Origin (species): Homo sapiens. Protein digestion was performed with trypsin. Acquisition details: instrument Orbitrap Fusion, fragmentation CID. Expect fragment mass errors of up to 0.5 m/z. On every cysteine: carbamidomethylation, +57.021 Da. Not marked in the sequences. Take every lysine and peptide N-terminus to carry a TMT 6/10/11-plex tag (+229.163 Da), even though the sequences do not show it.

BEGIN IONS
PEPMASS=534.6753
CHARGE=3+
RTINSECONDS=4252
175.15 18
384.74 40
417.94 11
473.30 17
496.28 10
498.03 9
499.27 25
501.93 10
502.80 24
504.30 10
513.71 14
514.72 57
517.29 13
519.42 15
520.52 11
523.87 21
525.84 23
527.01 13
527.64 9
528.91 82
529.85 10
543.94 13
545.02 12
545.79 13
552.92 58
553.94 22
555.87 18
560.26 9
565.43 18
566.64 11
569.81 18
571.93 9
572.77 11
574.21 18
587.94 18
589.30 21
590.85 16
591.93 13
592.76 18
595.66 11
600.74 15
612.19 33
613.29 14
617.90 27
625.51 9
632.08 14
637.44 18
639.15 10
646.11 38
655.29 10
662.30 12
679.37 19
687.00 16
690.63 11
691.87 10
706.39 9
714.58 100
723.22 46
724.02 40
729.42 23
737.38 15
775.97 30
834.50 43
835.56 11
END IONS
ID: VVAIRPAIQIHR - near certain
Formula: C70[13C]4H129N22[15N]O16
Theoretical neutral mass: 1601.0092 Da
Precursor mass error: -3.2 ppm
Backbone bonds with an ion: 8 of 11
Organism: Homo sapiens
Neutral mass: 1601.004 Da
Stretches of unproven order: V1-V2, A7-Q9
Identified fragments:
y1: 175.15
y6: 737.38
y7: 834.50
y7^2: 417.94
y10^2: 587.94
b3: 499.27
b4: 612.19
b5^2: 384.74
b9^2: 589.30
b10^2: 646.11
b11^2: 714.58
prec-H2O^3: 528.91
b4 isotope: 613.29
y7 isotope: 835.56